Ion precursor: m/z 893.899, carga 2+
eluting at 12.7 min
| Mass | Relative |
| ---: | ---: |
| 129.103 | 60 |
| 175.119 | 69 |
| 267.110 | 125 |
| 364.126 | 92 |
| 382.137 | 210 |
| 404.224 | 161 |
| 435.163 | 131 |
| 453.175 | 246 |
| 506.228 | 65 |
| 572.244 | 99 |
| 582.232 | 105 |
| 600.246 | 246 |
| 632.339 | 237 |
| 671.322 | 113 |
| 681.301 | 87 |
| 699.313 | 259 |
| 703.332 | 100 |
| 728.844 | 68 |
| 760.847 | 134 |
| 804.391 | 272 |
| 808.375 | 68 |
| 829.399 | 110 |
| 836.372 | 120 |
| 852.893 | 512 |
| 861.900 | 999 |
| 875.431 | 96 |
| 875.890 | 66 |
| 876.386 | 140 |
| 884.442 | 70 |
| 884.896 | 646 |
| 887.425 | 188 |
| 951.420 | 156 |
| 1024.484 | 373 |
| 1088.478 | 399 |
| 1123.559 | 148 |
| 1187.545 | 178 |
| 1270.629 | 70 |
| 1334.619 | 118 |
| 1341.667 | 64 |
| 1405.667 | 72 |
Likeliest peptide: EHDAFVHM[Oxidation]GDVEGATR 0.99
Chemical formula: C74H111N23O27S
Theoretical neutral mass: 1785.7740 Da
Source protein: H(2)/formate:CoB-CoM heterodisulfide,ferredoxin reductase subunit A (hdrA, Q6LWL2)
Residues: 101-116
Taxon: Methanococcus maripaludis
Observed mass: 1785.783 Da
Stretches of unproven order: E1-H2, G9-D10, V11-E12, G13-T15
Peak identities:
ion	m/z
prec-CH4SO^2+	861.900
prec-H2O^2+	884.896
y10	1088.478
y10-CH4SO	1024.484
y8	804.391
b6	699.313
b4	453.175
b5	600.246
y6	632.339
b3	382.137
y9-CH4SO	887.425
y11	1187.545
y4	404.224
y9	951.420
y11-CH4SO	1123.559
y14^2+	760.847
b4-H2O	435.163
b2	267.110
b7	836.372
y12	1334.619
a6	671.322
b5-H2O	582.232
y13^2+	703.332
a5	572.244
b3-H2O	364.126
b6-H2O	681.301
y13	1405.667
y12-CH4SO	1270.629
y1	175.119
a7	808.375
y14-CH4SO^2+	728.844
y13-CH4SO	1341.667

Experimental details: Species in the dataset: Nitratidesulfovibrio vulgaris str. Hildenborough and Methanococcus maripaludis S2. The protein sample was treated with trypsin for digestion. Precursors were fragmented using HCD; instrument: Orbitrap Exploris 480.